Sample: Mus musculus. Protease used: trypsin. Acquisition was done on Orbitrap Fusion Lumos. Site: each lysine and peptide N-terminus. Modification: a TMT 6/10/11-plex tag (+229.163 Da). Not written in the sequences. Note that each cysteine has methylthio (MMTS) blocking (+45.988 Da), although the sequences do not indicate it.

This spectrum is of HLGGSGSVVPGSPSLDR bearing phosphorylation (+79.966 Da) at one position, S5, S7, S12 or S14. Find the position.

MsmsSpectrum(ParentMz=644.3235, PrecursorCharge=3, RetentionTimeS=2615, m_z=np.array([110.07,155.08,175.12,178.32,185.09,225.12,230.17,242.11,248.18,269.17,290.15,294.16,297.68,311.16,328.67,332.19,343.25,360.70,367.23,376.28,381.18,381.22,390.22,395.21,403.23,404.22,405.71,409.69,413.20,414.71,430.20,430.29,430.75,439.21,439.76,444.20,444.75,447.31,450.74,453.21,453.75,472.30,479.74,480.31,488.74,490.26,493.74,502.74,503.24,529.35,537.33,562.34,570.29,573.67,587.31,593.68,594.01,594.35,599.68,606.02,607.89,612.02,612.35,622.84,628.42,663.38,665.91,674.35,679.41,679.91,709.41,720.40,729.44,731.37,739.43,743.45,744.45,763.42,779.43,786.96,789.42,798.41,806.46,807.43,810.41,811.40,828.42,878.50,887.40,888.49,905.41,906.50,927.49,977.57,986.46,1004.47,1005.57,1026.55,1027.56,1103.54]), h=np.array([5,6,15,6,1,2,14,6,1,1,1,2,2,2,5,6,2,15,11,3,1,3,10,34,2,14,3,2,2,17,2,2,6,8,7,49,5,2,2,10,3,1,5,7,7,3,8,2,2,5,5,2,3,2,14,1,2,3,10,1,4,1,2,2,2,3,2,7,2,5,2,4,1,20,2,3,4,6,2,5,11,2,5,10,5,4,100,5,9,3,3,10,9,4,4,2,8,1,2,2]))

HLGGS[Phospho]GSVVPGSPSLDR, modified at S5. The ion evidence from b5^2+ at 381.18 and b6^2+ at 409.69 matches a modified S5 and not a modification on S7. What is seen for y8^2+ at 414.71, y7 at 731.37 and y8 at 828.42 fits S5 and does not fit S12. Take y8^2+ at 414.71, y7 at 731.37 and y8 at 828.42: this evidence fits S5 and not S14.

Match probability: 99%
Assigned peaks:
| m/z | ion |
|---|---|
| 110.07 | imm. H |
| 155.08 | PG internal |
| 175.12 | y1 |
| 185.09 | SP internal |
| 230.17 | cleaved tag |
| 242.11 | PGS internal |
| 269.17 | b3^2+ |
| 290.15 | y2 |
| 294.16 | y5^2+ |
| 297.68 | b4^2+ |
| 328.67 | y6-H2O^2+ |
| 332.19 | b5-H3PO4^2+ |
| 360.70 | b6-H3PO4^2+ |
| 367.23 | b1 |
| 381.18 | b5^2+ |
| 403.23 | y3 |
| 404.22 | b7-H3PO4^2+ |
| 405.71 | y8-H2O^2+ |
| 409.69 | b6^2+ |
| 413.20 | PSLD internal |
| 414.71 | y8^2+ |
| 444.20 | b7-H2O^2+ |
| 453.21 | b7^2+ |
| 453.75 | b8-H3PO4^2+ |
| 480.31 | b2 |
| 490.26 | y4 |
| 493.74 | b8-H2O^2+ |
| 502.74 | b8^2+ |
| 503.24 | b8^2+ 13C |
| 537.33 | b3 |
| 570.29 | y5-NH3 |
| 587.31 | y5 |
| 594.35 | b4 |
| 663.38 | b5-H3PO4 |
| 674.35 | y6 |
| 720.40 | b6-H3PO4 |
| 731.37 | y7 |
| 807.43 | b7-H3PO4 |
| 810.41 | y8-H2O |
| 811.40 | y8-NH3 |
| 828.42 | y8 |
| 887.40 | b7-H2O |
| 905.41 | b7 |
| 906.50 | b8-H3PO4 |
| 927.49 | y9 |
| 986.46 | b8-H2O |
| 1004.47 | b8 |
| 1005.57 | b9-H3PO4 |
| 1026.55 | y10 |
| 1103.54 | b9 |